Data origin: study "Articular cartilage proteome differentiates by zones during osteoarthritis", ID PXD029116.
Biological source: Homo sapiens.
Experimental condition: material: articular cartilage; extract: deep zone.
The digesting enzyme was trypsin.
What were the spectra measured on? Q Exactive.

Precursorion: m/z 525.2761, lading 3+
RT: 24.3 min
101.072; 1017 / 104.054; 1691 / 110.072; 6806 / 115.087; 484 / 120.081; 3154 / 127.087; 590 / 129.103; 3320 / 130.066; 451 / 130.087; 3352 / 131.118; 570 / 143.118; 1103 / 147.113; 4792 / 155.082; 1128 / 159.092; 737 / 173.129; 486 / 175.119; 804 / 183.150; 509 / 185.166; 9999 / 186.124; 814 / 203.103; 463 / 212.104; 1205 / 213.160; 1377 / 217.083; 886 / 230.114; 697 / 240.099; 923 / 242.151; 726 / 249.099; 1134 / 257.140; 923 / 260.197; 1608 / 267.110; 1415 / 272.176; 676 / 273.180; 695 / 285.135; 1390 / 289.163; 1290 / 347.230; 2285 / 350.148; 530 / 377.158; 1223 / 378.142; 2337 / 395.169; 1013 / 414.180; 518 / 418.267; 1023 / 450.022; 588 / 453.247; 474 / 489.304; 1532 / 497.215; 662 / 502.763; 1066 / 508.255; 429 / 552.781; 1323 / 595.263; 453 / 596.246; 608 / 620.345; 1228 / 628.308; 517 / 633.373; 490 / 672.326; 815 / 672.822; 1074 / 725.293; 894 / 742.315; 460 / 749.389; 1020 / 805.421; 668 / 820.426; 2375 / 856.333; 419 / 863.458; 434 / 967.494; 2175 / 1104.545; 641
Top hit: VIQEHFAEMAASLK
Assignment confidence: high, 99%
Modified residues: none
Chemical formula: C70H112N18O21S
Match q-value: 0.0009
Species: Homo sapiens
Precursor neutral mass: 1572.806 Da
Order not shown by the fragments: V1-I2, Q3-E4
Peak annotations: imm Q (101.072), imm M (104.054), imm H (110.072), imm F (120.081), y1-H2O (129.103), y1-NH3 (130.087), y1 (147.113), a2 (185.166), int AAS-H2O (212.104), b2 (213.160), int AAS (230.114), int IQ (242.151), int EH-H2O (249.099), int HF-CO (257.140), y2 (260.197), int EH (267.110), int HF (285.135), y3 (347.230), int QEH-H2O (377.158), int QEH (395.169), int EHF (414.180), y4 (418.267), y5 (489.304), int IQEH (508.255), y10++ (552.781), y6 (620.345), y12-H2O++ (672.326), y12-NH3++ (672.822), y7 (749.389), y8 (820.426), y9 (967.494), y10 (1104.545)